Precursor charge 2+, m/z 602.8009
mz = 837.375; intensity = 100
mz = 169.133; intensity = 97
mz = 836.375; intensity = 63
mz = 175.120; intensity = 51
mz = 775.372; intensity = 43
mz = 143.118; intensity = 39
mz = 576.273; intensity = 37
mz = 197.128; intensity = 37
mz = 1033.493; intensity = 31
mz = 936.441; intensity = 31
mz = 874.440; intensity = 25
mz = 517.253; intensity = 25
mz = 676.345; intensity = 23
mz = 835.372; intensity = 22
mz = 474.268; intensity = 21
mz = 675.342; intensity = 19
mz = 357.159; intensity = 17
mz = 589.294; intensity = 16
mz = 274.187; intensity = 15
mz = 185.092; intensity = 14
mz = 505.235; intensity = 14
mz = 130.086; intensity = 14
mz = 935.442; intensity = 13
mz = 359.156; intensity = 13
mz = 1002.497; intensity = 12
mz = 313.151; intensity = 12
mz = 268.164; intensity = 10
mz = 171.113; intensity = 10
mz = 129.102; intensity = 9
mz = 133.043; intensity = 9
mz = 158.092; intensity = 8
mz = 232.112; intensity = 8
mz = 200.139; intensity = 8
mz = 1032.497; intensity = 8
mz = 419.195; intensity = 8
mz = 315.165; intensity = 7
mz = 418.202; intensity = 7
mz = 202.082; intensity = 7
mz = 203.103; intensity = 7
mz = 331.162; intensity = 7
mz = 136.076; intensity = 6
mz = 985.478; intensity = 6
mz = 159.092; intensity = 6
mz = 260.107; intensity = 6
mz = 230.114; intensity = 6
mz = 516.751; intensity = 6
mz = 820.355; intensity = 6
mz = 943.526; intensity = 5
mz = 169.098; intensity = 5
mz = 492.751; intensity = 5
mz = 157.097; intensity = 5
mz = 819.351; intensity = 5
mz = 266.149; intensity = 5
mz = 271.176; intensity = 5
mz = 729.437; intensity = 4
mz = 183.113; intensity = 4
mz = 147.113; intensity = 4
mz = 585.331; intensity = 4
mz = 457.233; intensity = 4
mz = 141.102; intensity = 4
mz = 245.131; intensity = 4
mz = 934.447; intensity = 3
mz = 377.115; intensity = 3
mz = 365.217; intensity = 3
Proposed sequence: TTQVWDAEVR
P(correct): 0.99
Modified residues: none | Chemical formula: C52H81N15O18 | Theoretical neutral mass: 1203.5884 Da | Precursor error: -1.0 ppm | From protein: Esterase putative phenylacetic acid degradation-related (Rmet_5184, Q1LCT3) | Residues: 111-120 | Taxon: Cupriavidus metallidurans | Measured neutral mass: 1203.587 Da | Order not fixed by the main ion series: A7-E8
Peak labels:
ion	m/z
y1	175.120
y2	274.187
y4	474.268
y5	589.294
y6	775.372
y7	874.440
y8	1002.497
b2	203.103
b3	331.162
y1-NH3	158.092
y8-NH3	985.478
y8-H2O++	492.751
b2-H2O	185.092
b3-H2O	313.151
W immonium	159.092
Looks chimeric with: GLPVC(cam)VASGADR, 2+, precursor 601.30. Ions: b2 171.113, b3 268.164, y4 418.202, y5 505.235, y6 576.273, y7 675.342, y8 835.372, y9 934.447

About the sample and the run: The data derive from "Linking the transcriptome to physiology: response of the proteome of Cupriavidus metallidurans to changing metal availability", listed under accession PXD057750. This sample is of Cupriavidus metallidurans CH34 origin. The digesting enzyme was trypsin. Note that the data were acquired on Orbitrap Exploris 480 with HCD fragmentation.